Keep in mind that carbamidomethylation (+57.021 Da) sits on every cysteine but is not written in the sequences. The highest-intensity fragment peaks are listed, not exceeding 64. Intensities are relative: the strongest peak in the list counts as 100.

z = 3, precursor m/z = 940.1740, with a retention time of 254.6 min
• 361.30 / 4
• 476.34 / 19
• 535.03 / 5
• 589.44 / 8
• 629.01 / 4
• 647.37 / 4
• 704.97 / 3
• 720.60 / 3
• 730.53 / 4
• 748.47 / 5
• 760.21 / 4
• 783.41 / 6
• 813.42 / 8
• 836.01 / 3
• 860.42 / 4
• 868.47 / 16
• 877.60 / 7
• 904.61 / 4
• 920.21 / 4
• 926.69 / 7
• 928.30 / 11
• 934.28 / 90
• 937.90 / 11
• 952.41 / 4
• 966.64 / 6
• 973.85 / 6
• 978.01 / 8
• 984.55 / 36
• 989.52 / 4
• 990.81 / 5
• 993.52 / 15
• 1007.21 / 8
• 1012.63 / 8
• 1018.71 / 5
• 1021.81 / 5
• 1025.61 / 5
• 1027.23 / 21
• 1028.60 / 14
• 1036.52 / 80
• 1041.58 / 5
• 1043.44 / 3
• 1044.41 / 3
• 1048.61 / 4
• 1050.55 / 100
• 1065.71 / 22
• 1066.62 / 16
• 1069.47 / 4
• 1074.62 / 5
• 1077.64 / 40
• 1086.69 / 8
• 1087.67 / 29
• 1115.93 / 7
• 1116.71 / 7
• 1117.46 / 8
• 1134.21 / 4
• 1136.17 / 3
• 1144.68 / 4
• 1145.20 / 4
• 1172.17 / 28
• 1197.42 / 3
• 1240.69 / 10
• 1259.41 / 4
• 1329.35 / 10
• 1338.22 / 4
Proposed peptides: {"EIAGYITPVPGGVGPMTITMLMLN[Deamidated]TLK": 0.85}
Monoisotopic mass: 2817.4730 Da
Error: +9.6 ppm
Intensity explained: 69%
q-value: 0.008
Peak identities: 361.30 is y3, 476.34 is y4, 589.44 is y5, 647.37 is b6, 704.97 is b15^2, 730.53 is b7-H2O, 748.47 is b7, 868.47 is b18-H2O^2, 877.60 is b18^2, 928.30 is b19^2, 934.28 is precursor-H2O^3, 937.90 is y18^2, 984.55 is b20-H2O^2, 993.52 is b20^2, 1027.23 is y20-H2O^2, 1036.52 is y20^2, 1041.58 is b10, 1048.61 is y9-NH3, 1050.55 is b21^2, 1065.71 is y9, 1066.62 is y9+i, 1077.64 is y21-H2O^2, 1086.69 is y21^2, 1172.17 is b23^2

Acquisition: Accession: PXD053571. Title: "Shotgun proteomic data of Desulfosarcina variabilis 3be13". The sample is from Desulfosarcina variabilis str. Montpellier. Recorded for this sample: strain: 3be13; material: cell pellet. The digesting enzyme was trypsin. The instrument used was Bruker Daltonics amaZon series. Low-resolution MS/MS; allow 0.5 m/z on fragment masses.